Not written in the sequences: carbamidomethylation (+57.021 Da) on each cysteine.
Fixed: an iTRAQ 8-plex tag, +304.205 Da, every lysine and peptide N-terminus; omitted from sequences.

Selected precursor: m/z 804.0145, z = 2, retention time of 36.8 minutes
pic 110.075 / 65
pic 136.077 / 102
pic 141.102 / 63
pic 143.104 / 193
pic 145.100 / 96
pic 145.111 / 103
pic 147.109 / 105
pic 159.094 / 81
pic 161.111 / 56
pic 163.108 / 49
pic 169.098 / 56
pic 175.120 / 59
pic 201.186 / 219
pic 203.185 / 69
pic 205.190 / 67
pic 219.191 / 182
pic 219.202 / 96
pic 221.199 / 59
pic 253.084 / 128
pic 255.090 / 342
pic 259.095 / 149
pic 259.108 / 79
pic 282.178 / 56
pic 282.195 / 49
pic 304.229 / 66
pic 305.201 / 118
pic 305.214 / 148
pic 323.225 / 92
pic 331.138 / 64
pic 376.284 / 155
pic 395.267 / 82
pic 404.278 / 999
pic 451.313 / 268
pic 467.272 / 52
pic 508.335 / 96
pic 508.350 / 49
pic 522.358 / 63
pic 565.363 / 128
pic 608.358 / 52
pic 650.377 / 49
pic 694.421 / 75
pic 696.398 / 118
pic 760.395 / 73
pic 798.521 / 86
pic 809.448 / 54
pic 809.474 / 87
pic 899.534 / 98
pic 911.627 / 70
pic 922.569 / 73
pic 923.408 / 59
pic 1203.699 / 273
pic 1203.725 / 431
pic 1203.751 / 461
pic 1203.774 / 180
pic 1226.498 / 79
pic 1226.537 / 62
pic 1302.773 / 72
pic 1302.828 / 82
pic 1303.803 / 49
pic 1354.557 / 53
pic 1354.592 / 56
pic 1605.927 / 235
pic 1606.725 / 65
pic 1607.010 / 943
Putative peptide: VPALLIMGGK
Estimated probability: 0.99
Modified residues: only the fixed ones; Chemical formula: C60[13C]14H131N17[15N]2O17S; Precursor mass error: +2.7 ppm; Share of listed intensity explained: 41%; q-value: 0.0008; Neutral mass: 1606.014 Da; Stretches of unproven order: P2-L4
Fragment matches:
y1	451.313
y2	508.335
y3	565.363
y4	696.398
y5	809.474
y6	922.569
y9	1203.751
b1	404.278
b5	798.521
b6	911.627
a1	376.284
precursor	1607.010
int(PAL)	282.178
int(PALLI)	508.350

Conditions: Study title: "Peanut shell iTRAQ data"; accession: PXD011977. Sample source (organism): Arachis hypogaea. The digest was prepared with trypsin. These spectra were measured on TripleTOF 5600.